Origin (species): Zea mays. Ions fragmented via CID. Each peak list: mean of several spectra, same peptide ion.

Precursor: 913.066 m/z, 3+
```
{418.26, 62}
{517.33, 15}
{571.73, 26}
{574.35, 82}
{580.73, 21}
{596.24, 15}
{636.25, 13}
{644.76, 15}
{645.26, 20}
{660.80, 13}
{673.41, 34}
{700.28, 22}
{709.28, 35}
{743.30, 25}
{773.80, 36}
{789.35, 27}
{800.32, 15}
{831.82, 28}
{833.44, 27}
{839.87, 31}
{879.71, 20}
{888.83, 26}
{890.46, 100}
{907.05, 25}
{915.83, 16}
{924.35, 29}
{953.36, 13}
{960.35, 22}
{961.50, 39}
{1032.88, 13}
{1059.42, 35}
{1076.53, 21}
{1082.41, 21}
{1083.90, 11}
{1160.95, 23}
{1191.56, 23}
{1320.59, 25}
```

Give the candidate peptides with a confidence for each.
GAHDQSFGC[Carbamidomethyl]VTQEEDDAGC[Carbamidomethyl]VGVSLAK
Reliability: 99%

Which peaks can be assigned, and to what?
890.46 = y9+ | 574.35 = y6+ | 418.26 = y4+ | 961.50 = y10+ | 773.80 = b14++ | 709.28 = b13++ | 1059.42 = b10+ | 673.41 = y7+ | 839.87 = y16++ | 924.35 = b17++ | 833.44 = y8+ | 789.35 = y15++ | 571.73 = b11-H2O++ | 888.83 = b16++ | 907.05 = prec-H2O+++ | 1320.59 = y13+ | 743.30 = b7+ | 1191.56 = y12+ | 700.28 = b13-H2O++ | 960.35 = b9+ | 1082.41 = b20++ | 580.73 = b11++ | 1076.53 = y11+ | 645.26 = b12++ isotope | 915.83 = b17-NH3++ | 517.33 = y5+ | 596.24 = b6+ | 800.32 = b8+ | 644.76 = b12++ | 1032.88 = b19++ | 636.25 = b12-NH3++ | 660.80 = y13++

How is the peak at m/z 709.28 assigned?
Assignment for m/z 709.28: b13++, i.e. the first 13 residues (GAHDQSFGCVTQE), charge 2+.

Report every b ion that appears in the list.
b6, b7, b8, b9, b10, b11, b12, b13, b14, b16, b17, b19 and b20.

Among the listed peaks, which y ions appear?
y4, y5, y6, y7, y8, y9, y10, y11, y12, y13, y15 and y16.